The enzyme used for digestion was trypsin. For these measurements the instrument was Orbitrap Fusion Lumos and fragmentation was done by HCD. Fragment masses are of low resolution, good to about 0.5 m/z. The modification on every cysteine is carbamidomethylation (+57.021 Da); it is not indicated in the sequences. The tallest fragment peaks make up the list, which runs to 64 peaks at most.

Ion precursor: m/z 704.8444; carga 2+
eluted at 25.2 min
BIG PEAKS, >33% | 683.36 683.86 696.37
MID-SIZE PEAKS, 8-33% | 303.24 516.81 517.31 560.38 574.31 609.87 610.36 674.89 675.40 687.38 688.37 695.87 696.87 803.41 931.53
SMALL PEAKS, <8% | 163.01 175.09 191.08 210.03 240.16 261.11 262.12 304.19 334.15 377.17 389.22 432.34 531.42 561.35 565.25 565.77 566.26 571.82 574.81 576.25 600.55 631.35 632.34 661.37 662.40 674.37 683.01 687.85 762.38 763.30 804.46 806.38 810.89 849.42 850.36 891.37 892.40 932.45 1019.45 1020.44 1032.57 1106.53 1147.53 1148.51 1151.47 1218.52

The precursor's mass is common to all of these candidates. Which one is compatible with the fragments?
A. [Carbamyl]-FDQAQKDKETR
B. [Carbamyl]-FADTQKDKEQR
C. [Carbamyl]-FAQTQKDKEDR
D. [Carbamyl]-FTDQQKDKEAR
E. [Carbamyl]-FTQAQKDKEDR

B; [Carbamyl]-FADTQKDKEQR.

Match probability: 90%
Assignments: y8^2+ = 516.81, y4 = 560.38, y2 = 303.24, y5 = 675.40, y10^2+ = 609.87, y6 = 803.41, p-H2O^2+ = 695.87, y9^2+ = 574.31, y7 = 931.53, y9 = 1147.53, y1 = 175.09, b1 = 191.08, b7 = 849.42, y8 = 1032.57, y3 = 432.34, b9 = 1106.53, y9 isotope = 1148.51, y4 isotope = 561.35, b2 = 262.12, y6 isotope = 804.46, a1 = 163.01, b3 = 377.17, y7 isotope = 932.45, b7 isotope = 850.36